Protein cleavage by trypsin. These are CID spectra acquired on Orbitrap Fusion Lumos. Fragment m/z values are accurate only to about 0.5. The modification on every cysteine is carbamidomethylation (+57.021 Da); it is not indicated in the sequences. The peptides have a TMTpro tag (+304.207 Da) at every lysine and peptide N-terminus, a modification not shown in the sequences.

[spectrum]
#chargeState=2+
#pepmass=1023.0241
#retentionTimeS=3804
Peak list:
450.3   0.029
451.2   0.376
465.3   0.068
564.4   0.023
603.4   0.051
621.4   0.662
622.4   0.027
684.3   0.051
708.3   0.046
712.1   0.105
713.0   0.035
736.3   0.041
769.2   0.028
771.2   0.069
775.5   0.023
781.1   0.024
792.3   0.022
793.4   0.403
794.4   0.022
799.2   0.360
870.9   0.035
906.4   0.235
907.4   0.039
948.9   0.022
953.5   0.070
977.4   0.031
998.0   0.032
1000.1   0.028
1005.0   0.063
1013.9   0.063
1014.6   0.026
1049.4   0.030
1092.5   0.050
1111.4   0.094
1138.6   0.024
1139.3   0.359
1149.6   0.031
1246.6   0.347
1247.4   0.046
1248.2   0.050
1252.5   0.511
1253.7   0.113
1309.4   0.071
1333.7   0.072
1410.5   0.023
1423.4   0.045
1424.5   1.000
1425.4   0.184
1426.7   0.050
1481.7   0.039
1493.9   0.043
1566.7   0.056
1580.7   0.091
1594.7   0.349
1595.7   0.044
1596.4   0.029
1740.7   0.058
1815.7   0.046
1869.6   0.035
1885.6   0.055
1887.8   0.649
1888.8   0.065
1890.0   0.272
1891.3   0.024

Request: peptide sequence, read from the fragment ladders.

The precursor's neutral mass is 2044.034 Da, given m/z 1023.0241 and charge 2+.

Reading the y ions from the C-terminus, with water plus a proton (19.018) as the start:
y1 451.2: +432.2 = K(+304.21)
y2 564.4: +113.2 = L/I
y3 621.4: +57.0 = G
y4 736.3: +114.9 = D
y5 793.4: +57.1 = G
y6 906.4: +113.0 = L/I
y7 1092.5: +186.1 = W
y8 1149.6: +57.1 = G
y9 1246.6: +97.0 = P
y10 1333.7: +87.1 = S
y12 1580.7: +247.0 = a gap (could be C(+57.02) + S, in either order)
From the final y ion to the whole peptide (MH+): 464.3 = C(+57.02) with the terminal +304.21

With a proton (1.007) as the starting point, the b ladder from the N-terminus reads:
b1 465.3: +464.3 = C(+57.02) with the terminal +304.21
b3 712.1: +246.8 = a gap (could be C(+57.02) + S, in either order)
b4 799.2: +87.1 = S
b6 953.5: +154.3 = a gap (could be G + P, in either order)
b7 1139.3: +185.8 = W
b8 1252.5: +113.2 = L/I
b9 1309.4: +56.9 = G
b10 1424.5: +115.1 = D
b12 1594.7: +170.2 = a gap (could be A + V, or G + L/I, in either order)
Last b ion to MH+ minus water: 432.3 = K(+304.21)

Result: C[246.8]SPGWLGDGLK, incomplete where a mass is shown. I and L are not distinguished.

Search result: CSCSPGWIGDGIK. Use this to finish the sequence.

The gap of 246.8 is SC[Carbamidomethyl], calculated 247.063.
Total: 2044.037 Da calculated, 2044.034 Da from the precursor.

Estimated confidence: 0.99
Peaks accounted for:
1424.5: b10
621.4: y3
1252.5: b8
793.4: y5
451.2: y1
799.2: b4
1139.3: b7
1594.7: b12
1246.6: y9
906.4: y6
1425.4: b10 iso1
1253.7: b8 iso1
712.1: b3
1111.4: a7
1580.7: y12
1333.7: y10
1309.4: b9
953.5: b6
771.2: a4
465.3: b1
1566.7: a12
603.4: y3-H2O
684.3: a3
1092.5: y7
1247.4: y9 iso1
1595.7: b12 iso1
736.3: y4
907.4: y6 iso1
713.0: b3 iso1
1149.6: y8
622.4: y3 iso1
781.1: b4-H2O
564.4: y2
775.5: y5-H2O
794.4: y5 iso1